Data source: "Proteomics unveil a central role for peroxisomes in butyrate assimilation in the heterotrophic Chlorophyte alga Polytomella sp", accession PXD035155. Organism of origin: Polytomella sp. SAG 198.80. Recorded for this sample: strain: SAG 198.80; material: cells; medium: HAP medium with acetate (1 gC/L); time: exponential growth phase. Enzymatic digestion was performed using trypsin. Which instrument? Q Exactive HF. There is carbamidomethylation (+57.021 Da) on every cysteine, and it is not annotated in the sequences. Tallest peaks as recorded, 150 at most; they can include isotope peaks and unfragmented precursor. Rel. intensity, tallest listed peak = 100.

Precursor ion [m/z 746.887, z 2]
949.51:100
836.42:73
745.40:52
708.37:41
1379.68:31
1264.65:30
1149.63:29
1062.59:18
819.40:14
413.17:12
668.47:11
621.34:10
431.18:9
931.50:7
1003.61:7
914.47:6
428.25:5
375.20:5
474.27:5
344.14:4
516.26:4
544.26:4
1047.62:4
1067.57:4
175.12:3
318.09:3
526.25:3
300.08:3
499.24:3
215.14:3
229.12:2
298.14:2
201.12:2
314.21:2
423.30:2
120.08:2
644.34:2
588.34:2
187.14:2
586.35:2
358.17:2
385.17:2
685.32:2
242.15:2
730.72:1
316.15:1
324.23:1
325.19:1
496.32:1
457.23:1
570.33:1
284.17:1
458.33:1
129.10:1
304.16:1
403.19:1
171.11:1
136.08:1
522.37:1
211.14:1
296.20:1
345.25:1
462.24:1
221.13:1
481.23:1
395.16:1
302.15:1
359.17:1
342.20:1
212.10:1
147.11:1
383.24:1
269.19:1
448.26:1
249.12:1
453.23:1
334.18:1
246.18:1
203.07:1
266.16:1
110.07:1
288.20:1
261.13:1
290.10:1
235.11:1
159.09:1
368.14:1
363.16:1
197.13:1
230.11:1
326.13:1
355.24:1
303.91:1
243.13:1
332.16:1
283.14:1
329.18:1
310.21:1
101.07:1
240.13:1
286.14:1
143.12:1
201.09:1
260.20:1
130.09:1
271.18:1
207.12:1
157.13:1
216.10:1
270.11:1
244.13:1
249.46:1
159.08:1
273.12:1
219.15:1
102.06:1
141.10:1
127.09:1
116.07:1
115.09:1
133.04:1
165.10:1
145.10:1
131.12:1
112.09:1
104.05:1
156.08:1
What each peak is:
| m/z | ion |
|---|---|
| 175.12 | y1 +R |
| 304.16 | y2 +E |
| 375.20 | y3 +A |
| 474.27 | y4 +V |
| 621.34 | y5 +F |
| 708.37 | y6 +S |
| 836.42 | y7 +Q |
| 949.51 | y8 +L |
| 1062.59 | y9 +L |
| 1149.63 | y10 +S |
| 1264.65 | y11 +D |
| 1379.68 | y12 +D |
| 229.12 | b2 +ID |
| 344.14 | b3 +D |
| 431.18 | b4 +S |
| 544.26 | b5 +L |
| 358.17 | y3-NH3 |
| 819.40 | y7-NH3 |
| 931.50 | y8-H2O |
| 326.13 | b3-H2O |
| 413.17 | b4-H2O |
| 526.25 | b5-H2O |
| 201.12 | a2 |
| 316.15 | a3 |
| 516.26 | a5 |
| 143.12 | VA-CO internal |
| 171.11 | VA internal |
| 201.09 | AE internal |
| 203.07 | DS internal |
| 216.10 | QS internal |
| 235.11 | SF internal |
| 242.15 | LQ internal |
| 296.20 | SLL-H2O internal |
| 300.08 | DDS-H2O internal |
| 314.21 | SLL internal |
| 318.09 | DDS internal |
| 329.18 | LQS internal |
| 334.18 | SFV internal |
| 355.24 | LLQ internal |
| 363.16 | QSF internal |
| 101.07 | imm Q |
| 102.06 | imm E |
| 112.09 | imm R-NH3 |
| 120.08 | imm F |
| 359.17 | y3-NH3 iso1 |
Peptide call: IDDSLLQSFVAER (firm, 99%)
Modifications: none
Bond coverage: 12 of 12
Source protein: Mitochondrial-processing peptidase subunit alpha (PPAR00522_LOCUS2556, A0A7S0UQ24)
Position in protein: 228-240